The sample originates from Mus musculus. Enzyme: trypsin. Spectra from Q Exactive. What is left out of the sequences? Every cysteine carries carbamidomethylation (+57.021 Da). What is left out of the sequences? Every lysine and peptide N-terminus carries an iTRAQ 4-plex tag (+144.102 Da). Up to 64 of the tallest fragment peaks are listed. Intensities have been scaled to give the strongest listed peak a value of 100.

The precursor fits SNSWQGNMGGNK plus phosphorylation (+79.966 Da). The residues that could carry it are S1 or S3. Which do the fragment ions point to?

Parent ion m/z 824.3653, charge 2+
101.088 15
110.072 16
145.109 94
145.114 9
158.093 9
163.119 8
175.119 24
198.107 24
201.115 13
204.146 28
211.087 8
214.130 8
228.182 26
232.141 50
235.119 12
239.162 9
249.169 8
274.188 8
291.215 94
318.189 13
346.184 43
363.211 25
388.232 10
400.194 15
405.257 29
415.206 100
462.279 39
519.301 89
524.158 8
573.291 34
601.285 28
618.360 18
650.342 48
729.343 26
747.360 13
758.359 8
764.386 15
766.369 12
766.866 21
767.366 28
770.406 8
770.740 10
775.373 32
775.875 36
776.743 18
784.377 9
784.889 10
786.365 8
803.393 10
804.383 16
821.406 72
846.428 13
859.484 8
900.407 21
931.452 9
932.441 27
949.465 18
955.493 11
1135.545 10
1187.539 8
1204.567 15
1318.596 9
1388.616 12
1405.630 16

Ion(s) b1 at 232.141 and b2 at 346.184: match for S3, no match for S1. The site is S3, and the peptide is written SNS(ph)WQGNMGGNK.

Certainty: confident
Explained peaks: tag ion 145.109, a1 204.146, b1 232.141, y1-NH3 274.188, y1 291.215, a2 318.189, b2 346.184, y2-NH3 388.232, y2 405.257, b3-H3PO4 415.206, y3 462.279, y4 519.301, b4-H3PO4 601.285, y5 650.342, b5-H3PO4 729.343, y6-NH3 747.360, y6 764.386, prec-H3PO4++ 775.373, prec-H3PO4++ isotope 775.875, b6-H3PO4 786.365, y7-NH3 804.383, y7 821.406, b7-H3PO4 900.407, y8-NH3 932.441, y8 949.465, y9 1135.545, y10-H3PO4 1204.567